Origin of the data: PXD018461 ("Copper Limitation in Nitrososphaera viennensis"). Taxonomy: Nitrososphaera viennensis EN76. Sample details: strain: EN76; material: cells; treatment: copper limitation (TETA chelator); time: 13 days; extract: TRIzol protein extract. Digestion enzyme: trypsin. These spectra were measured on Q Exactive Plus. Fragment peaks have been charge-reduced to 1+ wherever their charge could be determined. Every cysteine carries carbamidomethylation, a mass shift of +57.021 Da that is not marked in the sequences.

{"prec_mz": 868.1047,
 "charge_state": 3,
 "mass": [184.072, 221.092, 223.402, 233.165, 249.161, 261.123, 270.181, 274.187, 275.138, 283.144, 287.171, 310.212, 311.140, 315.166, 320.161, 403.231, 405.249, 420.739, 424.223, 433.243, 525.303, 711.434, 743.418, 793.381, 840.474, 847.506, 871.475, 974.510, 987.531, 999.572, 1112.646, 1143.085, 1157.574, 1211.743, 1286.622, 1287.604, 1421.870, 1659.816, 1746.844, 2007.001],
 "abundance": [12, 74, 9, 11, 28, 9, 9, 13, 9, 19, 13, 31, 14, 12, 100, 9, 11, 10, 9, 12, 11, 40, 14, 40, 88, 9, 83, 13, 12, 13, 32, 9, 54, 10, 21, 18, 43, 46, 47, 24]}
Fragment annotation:
274.187: y2 +VR
403.231: y3 +E
793.381: y7
1157.574: y10 +HNI
1286.622: y11 +E
1659.816: y14 +PYL
1746.844: y15 +S
2007.001: y17 +FI
221.092: b2 +YG
320.161: b3 +V
433.243: b4 +L
405.249: a4
261.123: int. PY
270.181: int. GVL
283.144: int. YF-CO
311.140: int. YF
424.223: int. LYF
Interpretation: YGVLYFISPYLEHNIGAFDEVR
Match confidence: confident, 99%
Not ruled out: none
Monoisotopic mass: 2601.2904 Da
Explained intensity: 49%
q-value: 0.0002
Source protein: Putative transcriptional regulator, ArsR family (NVIE_022740, A0A060HMZ6)
Protein positions: 71-92